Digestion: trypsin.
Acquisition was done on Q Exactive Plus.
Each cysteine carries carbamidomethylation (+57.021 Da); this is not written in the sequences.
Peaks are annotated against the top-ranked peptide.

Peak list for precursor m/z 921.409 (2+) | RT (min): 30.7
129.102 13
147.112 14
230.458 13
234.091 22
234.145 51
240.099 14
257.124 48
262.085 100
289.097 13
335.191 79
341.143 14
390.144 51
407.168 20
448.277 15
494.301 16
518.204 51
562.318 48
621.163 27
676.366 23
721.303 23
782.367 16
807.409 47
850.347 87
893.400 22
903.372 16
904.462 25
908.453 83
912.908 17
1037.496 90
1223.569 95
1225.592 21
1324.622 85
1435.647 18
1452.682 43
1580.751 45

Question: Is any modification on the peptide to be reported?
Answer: No modification to report.

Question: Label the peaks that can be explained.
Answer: y(1) +K = 147.112 | y(2) +S = 234.145 | y(3) +T = 335.191 | y(4) +L = 448.277 | y(5) +N = 562.318 | y(6) +N = 676.366 | y(7) +M = 807.409 | y(8) +T = 908.453 | y(9) +E = 1037.496 | y(10) +W = 1223.569 | y(11) +T = 1324.622 | y(12) +Q = 1452.682 | y(13) +Q = 1580.751 | b(2) +TC = 262.085 | b(3) +Q = 390.144 | b(4) +Q = 518.204 | y(1)-H2O = 129.102 | y(12)-NH3 = 1435.647 | y(13)-NH3 2+ = 782.367 | a(2) = 234.091 | parent-NH3 2+ = 912.908 | internal QQ = 257.124 | internal CQ = 289.097

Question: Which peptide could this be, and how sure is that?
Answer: {"TCQQTWETMNNLTSK": "99%"}

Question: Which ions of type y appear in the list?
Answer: y1, y2, y3, y4, y5, y6, y7, y8, y9, y10, y11, y12 and y13.

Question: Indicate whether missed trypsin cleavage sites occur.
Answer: Zero missed sites.

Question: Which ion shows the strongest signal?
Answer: mz=262.085; ion=b(2); description=the first 2 residues (TC), charge 1+